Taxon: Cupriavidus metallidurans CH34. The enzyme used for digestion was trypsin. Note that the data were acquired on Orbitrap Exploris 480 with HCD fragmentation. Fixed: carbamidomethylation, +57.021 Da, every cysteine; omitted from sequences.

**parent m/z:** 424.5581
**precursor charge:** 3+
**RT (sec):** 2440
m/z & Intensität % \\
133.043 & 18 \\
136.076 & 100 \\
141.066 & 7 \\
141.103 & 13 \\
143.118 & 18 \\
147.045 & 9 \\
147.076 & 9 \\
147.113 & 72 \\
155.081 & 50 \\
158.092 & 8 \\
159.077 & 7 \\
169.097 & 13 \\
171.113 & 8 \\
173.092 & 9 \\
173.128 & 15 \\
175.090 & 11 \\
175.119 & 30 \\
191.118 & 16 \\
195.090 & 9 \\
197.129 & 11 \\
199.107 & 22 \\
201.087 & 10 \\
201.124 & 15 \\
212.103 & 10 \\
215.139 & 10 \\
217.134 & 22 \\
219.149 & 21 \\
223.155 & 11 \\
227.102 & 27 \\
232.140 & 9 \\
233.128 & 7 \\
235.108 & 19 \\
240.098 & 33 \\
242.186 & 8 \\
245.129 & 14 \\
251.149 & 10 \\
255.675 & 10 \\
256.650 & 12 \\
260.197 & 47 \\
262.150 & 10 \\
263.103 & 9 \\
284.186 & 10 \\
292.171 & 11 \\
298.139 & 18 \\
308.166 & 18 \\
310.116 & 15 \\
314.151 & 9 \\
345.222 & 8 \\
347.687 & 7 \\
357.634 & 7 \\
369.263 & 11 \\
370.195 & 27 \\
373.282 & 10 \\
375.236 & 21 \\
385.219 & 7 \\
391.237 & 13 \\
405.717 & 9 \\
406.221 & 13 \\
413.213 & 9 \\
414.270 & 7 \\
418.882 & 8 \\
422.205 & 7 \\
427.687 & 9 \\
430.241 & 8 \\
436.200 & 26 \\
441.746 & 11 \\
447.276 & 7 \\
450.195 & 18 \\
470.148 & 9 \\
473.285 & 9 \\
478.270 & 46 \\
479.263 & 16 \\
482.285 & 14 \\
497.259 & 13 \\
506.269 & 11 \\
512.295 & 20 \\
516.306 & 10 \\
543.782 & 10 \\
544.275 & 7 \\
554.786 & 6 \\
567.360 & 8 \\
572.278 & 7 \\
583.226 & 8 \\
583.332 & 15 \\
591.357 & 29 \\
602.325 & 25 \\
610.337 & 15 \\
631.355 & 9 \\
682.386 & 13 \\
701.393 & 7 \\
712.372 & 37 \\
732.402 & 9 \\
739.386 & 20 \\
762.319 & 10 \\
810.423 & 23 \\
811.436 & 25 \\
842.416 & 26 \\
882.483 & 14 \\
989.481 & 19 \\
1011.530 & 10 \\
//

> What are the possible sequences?
KGPFCDGHLLK (prob. 99%)

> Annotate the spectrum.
[(147.113, "y1"), (260.197, "y2"), (842.416, "y7"), (989.481, "y8"), (450.195, "b8++"), (133.043, "Imm-C(cam)"), (169.097, "b2-NH3"), (682.386, "y6"), (373.282, "y3"), (255.675, "y4++"), (284.186, "y5++"), (762.319, "b7"), (543.782, "y9++"), (413.213, "b4-NH3"), (242.186, "y2-H2O"), (418.882, "precursor-NH3+++"), (567.360, "y5"), (430.241, "b4"), (572.278, "y10++")]
Probable second peptide in the scan: YPEAVEAHLSR, charge 3, m/z 424.55; its peaks: y1 175.119, y2 262.150, y3 375.236, y4 512.295, y5 583.332, y6 712.372, y7 811.436, y8 882.483